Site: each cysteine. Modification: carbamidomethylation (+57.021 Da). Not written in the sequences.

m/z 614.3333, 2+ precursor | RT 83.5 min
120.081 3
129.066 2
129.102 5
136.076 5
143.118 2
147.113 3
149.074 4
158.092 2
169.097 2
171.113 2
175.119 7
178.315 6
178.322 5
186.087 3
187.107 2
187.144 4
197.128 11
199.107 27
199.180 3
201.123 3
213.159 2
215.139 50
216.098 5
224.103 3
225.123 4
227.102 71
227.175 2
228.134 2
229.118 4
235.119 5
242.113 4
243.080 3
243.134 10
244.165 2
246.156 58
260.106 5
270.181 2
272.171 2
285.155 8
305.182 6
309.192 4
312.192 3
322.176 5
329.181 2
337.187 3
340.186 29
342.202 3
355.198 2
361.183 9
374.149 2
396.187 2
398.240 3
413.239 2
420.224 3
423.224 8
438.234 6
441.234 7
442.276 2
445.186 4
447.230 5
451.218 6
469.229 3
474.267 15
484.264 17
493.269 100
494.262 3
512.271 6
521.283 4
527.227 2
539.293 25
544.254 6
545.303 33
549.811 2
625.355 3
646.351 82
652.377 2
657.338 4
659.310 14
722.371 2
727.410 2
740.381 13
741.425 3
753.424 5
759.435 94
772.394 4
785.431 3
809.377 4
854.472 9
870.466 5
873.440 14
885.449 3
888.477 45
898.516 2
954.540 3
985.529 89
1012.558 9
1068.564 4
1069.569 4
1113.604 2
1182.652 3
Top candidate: ELPELTAIDAR
Match confidence: confident
PTMs: none
Calculated mass: 1226.6507 Da
Mass error: +1.1 ppm
Intensity explained: 72%
Observed mass: 1226.652 Da
Order not shown by the fragments: none
Matched peaks:
175.119 → y1+
246.156 → y2+
361.183 → y3+
474.267 → y4+
545.303 → y5+
646.351 → y6+
759.435 → y7+
888.477 → y8+
985.529 → y9+
493.269 → y9++
549.811 → y10++
243.134 → b2+
340.186 → b3+
469.229 → b4+
158.092 → y1-NH3+
741.425 → y7-H2O+
870.466 → y8-H2O+
484.264 → y9-H2O++
225.123 → b2-H2O+
322.176 → b3-H2O+
451.218 → b4-H2O+
215.139 → a2+
312.192 → a3+
441.234 → a4+
199.107 → int(PE-CO)
201.123 → int(ID-CO)
227.102 → int(PE)
229.118 → int(ID)
512.271 → int(PELTA)
625.355 → int(PELTAI)

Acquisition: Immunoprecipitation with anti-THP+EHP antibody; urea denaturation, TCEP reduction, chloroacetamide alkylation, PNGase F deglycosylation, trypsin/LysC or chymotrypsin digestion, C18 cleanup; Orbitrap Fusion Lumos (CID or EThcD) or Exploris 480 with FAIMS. Experimental condition: organism: Homo sapiens; method: Orbitrap Fusion Lumos, trypsin digest, EThcD. Protease used: trypsin. Fragmentation = HCD.